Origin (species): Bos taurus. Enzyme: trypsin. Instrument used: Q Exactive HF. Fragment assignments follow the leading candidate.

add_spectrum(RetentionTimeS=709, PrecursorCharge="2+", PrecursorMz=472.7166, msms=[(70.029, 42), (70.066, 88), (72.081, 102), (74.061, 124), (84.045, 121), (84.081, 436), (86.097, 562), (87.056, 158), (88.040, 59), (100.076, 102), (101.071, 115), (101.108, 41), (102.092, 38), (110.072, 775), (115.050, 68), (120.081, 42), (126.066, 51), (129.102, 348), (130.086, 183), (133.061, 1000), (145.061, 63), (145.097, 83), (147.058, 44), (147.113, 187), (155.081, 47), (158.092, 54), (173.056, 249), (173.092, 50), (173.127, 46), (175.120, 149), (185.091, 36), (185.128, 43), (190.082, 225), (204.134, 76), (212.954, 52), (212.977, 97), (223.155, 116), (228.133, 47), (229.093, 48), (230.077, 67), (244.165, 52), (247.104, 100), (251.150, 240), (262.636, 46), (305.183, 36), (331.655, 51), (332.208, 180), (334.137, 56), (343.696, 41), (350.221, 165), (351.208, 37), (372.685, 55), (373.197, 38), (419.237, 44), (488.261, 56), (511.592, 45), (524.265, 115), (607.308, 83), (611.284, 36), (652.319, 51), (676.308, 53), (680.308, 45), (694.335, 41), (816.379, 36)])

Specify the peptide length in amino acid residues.
9 amino acid residues.

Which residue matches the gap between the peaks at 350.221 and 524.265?
Delta = 174.044; match: cysteine (C) with propionamide (residue mass 174.046).

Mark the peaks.
imm. V = 72.081, imm. L/I = 86.097, imm. N = 87.056, imm. H = 110.072, y(1)-H2O = 115.050, y(1) = 133.061, internal-SG = 145.061, y(2)-NH3 = 173.056, y(2) = 190.082, a(2) = 223.155, y(3)-H2O = 229.093, y(3)-NH3 = 230.077, y(3) = 247.104, b(2) = 251.150, b(4)++ = 262.636, b(3)-H2O = 332.208, y(4) = 334.137, b(3) = 350.221, b(4) = 524.265, b(6)-H2O = 680.308

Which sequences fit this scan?
HLVC[+71.0371]SSGGN
Certainty: confident, 99%

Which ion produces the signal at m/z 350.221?
m/z 350.221 corresponds to b(3), i.e. the first 3 residues (HLV), charge 1+.

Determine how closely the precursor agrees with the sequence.
The deviation from the calculated m/z of 472.7164 is +0.5 ppm.